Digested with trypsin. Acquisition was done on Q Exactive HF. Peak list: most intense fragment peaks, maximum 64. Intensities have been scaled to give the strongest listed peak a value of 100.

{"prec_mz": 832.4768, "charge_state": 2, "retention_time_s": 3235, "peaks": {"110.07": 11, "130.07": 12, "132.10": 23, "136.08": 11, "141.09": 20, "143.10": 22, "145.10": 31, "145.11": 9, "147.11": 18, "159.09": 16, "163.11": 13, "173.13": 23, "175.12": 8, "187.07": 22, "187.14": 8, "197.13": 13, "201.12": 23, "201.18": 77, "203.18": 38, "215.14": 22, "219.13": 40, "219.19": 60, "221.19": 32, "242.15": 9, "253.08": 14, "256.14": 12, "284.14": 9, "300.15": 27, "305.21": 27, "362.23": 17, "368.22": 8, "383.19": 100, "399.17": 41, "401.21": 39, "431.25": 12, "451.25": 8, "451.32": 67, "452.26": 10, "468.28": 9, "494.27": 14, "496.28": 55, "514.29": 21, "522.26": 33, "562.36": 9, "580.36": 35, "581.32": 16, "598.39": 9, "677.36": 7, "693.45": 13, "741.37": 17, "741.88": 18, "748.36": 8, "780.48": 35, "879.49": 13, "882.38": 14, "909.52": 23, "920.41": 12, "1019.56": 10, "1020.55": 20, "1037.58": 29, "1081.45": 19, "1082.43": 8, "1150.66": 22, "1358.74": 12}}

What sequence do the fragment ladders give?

Precursor neutral mass is 1662.939 Da (m/z 832.4768, charge state 2+).

y-ion ladder, read starting at the C-terminus, from H2O plus a proton (19.018):
y1 451.32: +432.30 = K(+304.21)
y2 580.36: +129.04 = E
y3 693.45: +113.09 = L/I
y4 780.48: +87.03 = S
y5 909.52: +129.04 = E
y6 1037.58: +128.06 = Q
y7 1150.66: +113.08 = L/I
The gap from the last y ion to the whole peptide (MH+) is 513.29, which corresponds to a gap of unknown composition

Series: b; read from: N-terminus; start: a proton (1.007):
b ion 187.07: +186.06 = tentatively W, or A + D, or E + G, order unknown
b ion 300.15: +113.08 = L/I
b ion 401.21: +101.06 = T
b ion 514.29: +113.08 = L/I

These steps get as far as <gap 186.06>LTLLQESLEK(itraq8), leaving the gaps open. Each L may be isoleucine.

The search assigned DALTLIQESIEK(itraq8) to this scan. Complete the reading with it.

- DA: calculated 186.064, observed 186.06
Whole peptide: calculated 1662.935 Da, measured 1662.939.

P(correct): 0.99
Annotation: 451.32: y(1) | 580.36: y(2) | 693.45: y(3) | 780.48: y(4) | 909.52: y(5) | 1037.58: y(6) | 1150.66: y(7) | 187.07: b(2) | 300.15: b(3) | 401.21: b(4) | 514.29: b(5) | 1020.55: y(6)-NH3 | 383.19: b(4)-H2O | 496.28: b(5)-H2O